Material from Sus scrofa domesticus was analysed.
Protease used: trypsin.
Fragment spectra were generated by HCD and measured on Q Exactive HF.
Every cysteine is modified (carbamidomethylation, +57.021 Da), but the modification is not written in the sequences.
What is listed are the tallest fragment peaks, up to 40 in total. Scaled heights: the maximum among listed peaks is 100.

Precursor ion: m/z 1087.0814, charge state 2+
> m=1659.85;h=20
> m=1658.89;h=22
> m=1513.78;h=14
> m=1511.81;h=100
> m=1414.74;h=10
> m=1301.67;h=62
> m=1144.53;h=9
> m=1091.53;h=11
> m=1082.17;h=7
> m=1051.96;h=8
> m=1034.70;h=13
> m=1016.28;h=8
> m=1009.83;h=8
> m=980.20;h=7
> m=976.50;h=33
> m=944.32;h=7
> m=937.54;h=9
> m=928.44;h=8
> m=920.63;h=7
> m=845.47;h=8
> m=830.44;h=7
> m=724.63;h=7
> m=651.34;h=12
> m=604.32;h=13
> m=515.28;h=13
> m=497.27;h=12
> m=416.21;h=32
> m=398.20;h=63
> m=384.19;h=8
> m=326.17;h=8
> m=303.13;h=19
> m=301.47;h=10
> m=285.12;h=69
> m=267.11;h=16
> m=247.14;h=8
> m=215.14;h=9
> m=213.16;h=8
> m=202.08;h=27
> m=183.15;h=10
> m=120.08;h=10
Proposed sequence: NSTIVFPLPIDMLQGIMGAR (prob. 0.99)
Formula: C97H161N25O27S2 | Mass error: +2.2 ppm | Matched intensity: 75% | Bonds covered: 11 of 19 | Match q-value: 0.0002 | Stretches of unproven order: N1-S2, P9-I10, L13-Q14, G15-R20
Peak labels: 1511.81 [y14] | 285.12 [b3-18] | 398.20 [b4-18] | 1301.67 [y12] | 976.50 [y9] | 416.21 [b4] | 202.08 [b2] | 1658.89 [y15] | 303.13 [b3] | 515.28 [b5] | 604.32 [y6] | 651.34 [y12^2] | 497.27 [b5-18] | 1091.53 [y10] | 120.08 [imm F] | 1414.74 [y13] | 215.14 [int. TI] | 845.47 [y8] | 247.14 [int. VF] | 213.16 [int. IV] | 326.17 [int. PID]